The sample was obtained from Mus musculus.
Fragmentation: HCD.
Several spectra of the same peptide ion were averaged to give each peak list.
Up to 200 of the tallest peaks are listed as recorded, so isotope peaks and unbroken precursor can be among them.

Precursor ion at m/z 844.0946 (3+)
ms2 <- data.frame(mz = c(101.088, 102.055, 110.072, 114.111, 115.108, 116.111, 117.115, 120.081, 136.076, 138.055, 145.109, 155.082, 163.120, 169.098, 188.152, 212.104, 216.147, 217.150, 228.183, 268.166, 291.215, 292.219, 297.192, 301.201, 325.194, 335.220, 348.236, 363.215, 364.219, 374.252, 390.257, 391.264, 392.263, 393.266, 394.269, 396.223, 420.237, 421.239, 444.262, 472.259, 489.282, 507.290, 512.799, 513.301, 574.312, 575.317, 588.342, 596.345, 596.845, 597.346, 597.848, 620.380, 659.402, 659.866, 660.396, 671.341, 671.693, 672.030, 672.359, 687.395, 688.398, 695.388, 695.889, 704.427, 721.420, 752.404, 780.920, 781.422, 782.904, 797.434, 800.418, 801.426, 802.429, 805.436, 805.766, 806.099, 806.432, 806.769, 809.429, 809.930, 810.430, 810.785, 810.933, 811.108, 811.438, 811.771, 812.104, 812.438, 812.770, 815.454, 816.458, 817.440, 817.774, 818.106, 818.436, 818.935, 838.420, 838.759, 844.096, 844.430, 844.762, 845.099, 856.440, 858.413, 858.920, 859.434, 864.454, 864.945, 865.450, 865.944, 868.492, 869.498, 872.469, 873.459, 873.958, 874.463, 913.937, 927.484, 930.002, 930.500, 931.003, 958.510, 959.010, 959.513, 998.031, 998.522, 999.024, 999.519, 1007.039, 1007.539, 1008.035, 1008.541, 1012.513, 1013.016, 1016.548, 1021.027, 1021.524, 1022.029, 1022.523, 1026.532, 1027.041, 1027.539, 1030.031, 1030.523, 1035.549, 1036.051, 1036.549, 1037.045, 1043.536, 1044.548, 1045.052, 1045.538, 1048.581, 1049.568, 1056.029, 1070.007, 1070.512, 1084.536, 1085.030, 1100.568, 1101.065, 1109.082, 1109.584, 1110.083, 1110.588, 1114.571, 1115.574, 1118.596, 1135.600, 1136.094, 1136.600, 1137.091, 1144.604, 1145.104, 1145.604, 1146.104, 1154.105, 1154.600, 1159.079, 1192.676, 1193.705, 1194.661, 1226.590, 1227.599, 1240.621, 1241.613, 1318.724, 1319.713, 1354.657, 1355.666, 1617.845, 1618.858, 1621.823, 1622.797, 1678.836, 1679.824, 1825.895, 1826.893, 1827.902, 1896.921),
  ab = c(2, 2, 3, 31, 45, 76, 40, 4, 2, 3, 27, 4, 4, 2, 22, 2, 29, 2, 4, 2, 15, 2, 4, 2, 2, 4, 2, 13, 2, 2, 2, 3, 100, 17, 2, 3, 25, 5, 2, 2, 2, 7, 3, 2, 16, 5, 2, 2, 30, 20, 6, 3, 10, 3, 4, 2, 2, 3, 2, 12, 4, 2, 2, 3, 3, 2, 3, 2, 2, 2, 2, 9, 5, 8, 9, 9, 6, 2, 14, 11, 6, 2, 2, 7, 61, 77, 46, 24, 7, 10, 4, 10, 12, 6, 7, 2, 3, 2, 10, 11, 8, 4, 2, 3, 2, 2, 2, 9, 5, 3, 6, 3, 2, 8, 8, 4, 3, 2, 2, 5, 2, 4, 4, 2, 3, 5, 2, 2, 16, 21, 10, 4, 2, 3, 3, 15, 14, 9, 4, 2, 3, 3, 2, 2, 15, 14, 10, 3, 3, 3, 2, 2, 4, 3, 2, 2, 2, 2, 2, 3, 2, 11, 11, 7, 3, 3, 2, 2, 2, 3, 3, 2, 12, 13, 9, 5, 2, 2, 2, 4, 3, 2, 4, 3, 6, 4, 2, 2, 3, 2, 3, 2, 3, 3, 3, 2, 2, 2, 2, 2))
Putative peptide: [+144.1021]-AFGPGLQGGNAGS[+79.9663]PARFTIDTK[+144.1021] (prob. 0.99)
Elemental formula: C103[13C]6H173N30[15N]2O35P
Cleavages seen: 17 of 21
Taxon: Mus musculus
Order not fixed by the main ion series: P4-G5, G9-N10, G12-S13, P14-A15
Annotation: 114.111 (reporter ion) | 115.108 (reporter ion) | 116.111 (reporter ion) | 117.115 (reporter ion) | 120.081 (Imm-F) | 145.109 (cleaved tag) | 155.082 (internal GP) | 169.098 (internal PA) | 188.152 (a1) | 212.104 (internal GPG) | 216.147 (b1) | 217.150 (b1+i) | 268.166 (internal PGL) | 291.215 (y1) | 292.219 (y1+i) | 325.194 (internal PAR) | 335.220 (a2) | 363.215 (b2) | 364.219 (b2+i) | 374.252 (y2-H2O) | 392.263 (y2) | 393.266 (y2+i) | 394.269 (y2+2i) | 396.223 (internal PGLQ) | 420.237 (b3) | 421.239 (b3+i) | 489.282 (y3-H2O) | 507.290 (y3) | 512.799 (y7^2) | 513.301 (y7^2+i) | 574.312 (b5) | 575.317 (b5+i) | 596.845 (y9^2) | 597.346 (y9^2+i) | 597.848 (y9^2+2i) | 620.380 (y4) | 659.402 (a6) | 659.866 (y11-H3PO4^2) | 660.396 (a6+i) | 671.341 (y10-H2O^2) | 687.395 (b6) | 688.398 (b6+i) | 695.388 (y12-H3PO4^2) | 695.889 (y12-H3PO4^2+i) | 721.420 (y5) | 752.404 (y13-H3PO4^2) | 780.920 (y14-H3PO4^2) | 781.422 (y14-H3PO4^2+i) | 782.904 (b16-H3PO4^2) | 809.429 (y15-H3PO4^2) | 809.930 (y15-H3PO4^2+i) | 810.430 (y15-H3PO4^2+2i) | 810.933 (y15-H3PO4^2+3i) | 811.438 (precursor-H3PO4^3) | 811.771 (precursor-H3PO4^3+i) | 812.104 (precursor-H3PO4^3+2i) | 812.438 (precursor-H3PO4^3+3i) | 815.454 (b7) | 816.458 (b7+i) | 838.420 (precursor-NH3^3) | 838.759 (precursor-NH3^3+i) | 844.096 (precursor^3) | 844.430 (precursor^3+i) | 844.762 (precursor^3+2i) | 845.099 (precursor^3+3i) | 856.440 (b17-H3PO4^2) | 858.413 (y15^2) | 858.920 (y15^2+i) | 859.434 (y15^2+2i) | 868.492 (y6) | 869.498 (y6+i) | 872.469 (b8) | 873.459 (y16-H3PO4^2) | 873.958 (y16-H3PO4^2+i) | 874.463 (y16-H3PO4^2+2i) | 913.937 (y16-NH3^2) | 930.002 (y17-H3PO4^2) | 930.500 (y17-H3PO4^2+i) | 931.003 (y17-H3PO4^2+2i) | 958.510 (y18-H3PO4^2) | 959.010 (y18-H3PO4^2+i) | 959.513 (y18-H3PO4^2+2i) | 1007.039 (y19-H3PO4^2) | 1007.539 (y19-H3PO4^2+i) | 1008.035 (y19-H3PO4^2+2i) | 1008.541 (y19-H3PO4^2+3i) | 1021.027 (b20-H3PO4^2) | 1021.524 (b20-H3PO4^2+i) | 1022.029 (b20-H3PO4^2+2i) | 1022.523 (b20-H3PO4^2+3i) | 1035.549 (y20-H3PO4^2) | 1036.051 (y20-H3PO4^2+i) | 1036.549 (y20-H3PO4^2+2i) | 1037.045 (y20-H3PO4^2+3i) | 1043.536 (b10) | 1044.548 (b10+i) | 1045.538 (b10+2i) | 1056.029 (y19^2) | 1070.007 (b20^2) | 1070.512 (b20^2+i) | 1084.536 (y20^2) | 1085.030 (y20^2+i) | 1109.082 (y21-H3PO4^2) | 1109.584 (y21-H3PO4^2+i) | 1110.083 (y21-H3PO4^2+2i) | 1110.588 (y21-H3PO4^2+3i) | 1114.571 (b11) | 1115.574 (b11+i) | 1192.676 (y9) | 1240.621 (b13-H3PO4) | 1241.613 (b13-H3PO4+i) | 1318.724 (y11-H3PO4) | 1319.713 (y11-H3PO4+i) | 1617.845 (y15-H3PO4) | 1618.858 (y15-H3PO4+i)